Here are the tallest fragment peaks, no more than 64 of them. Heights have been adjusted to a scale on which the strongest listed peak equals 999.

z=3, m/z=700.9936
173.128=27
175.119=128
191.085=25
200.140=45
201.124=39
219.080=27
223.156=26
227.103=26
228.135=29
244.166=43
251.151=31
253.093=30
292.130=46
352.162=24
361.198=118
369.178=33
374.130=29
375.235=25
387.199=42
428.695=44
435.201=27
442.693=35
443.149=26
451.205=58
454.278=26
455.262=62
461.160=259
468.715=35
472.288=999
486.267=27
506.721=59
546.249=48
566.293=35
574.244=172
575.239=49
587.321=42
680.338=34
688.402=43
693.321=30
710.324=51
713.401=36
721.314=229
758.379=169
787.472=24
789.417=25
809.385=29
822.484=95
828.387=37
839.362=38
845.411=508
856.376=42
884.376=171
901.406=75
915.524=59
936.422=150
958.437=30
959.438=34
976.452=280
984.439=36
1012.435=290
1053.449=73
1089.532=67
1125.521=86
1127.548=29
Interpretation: C[+57.0215]YHIFYQIMSGNDPSLR [very strong]
Elemental formula: C93H137N25O27S2; Monoisotopic mass: 2099.9557 Da; Precursor mass error: +1.5 ppm; Intensity explained: 75%; Cleavages seen: 12 of 16; Observed mass: 2099.959 Da
Peak annotations: 173.128 [internal SL-28], 175.119 [y1], 191.085 [internal MS-28], 201.124 [internal SL], 219.080 [internal MS], 223.156 [internal HI-28], 228.135 [y4-17^2], 251.151 [internal HI], 292.130 [internal YQ], 374.130 [internal SGND], 375.235 [y3], 442.693 [b6^2], 443.149 [b3-18], 454.278 [y4-18], 455.262 [y4-17], 461.160 [b3], 472.288 [y4], 506.721 [b7^2], 546.249 [a4], 574.244 [b4], 587.321 [y5], 693.321 [a5], 721.314 [b5], 758.379 [y7], 828.387 [y8-17], 845.411 [y8], 856.376 [a6], 884.376 [b6], 958.437 [y9-18], 959.438 [y9-18+i], 976.452 [y9], 984.439 [a7], 1012.435 [b7], 1089.532 [y10], 1125.521 [b8]

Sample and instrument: The peptides come from proteins digested with trypsin. Fragmentation was done with HCD.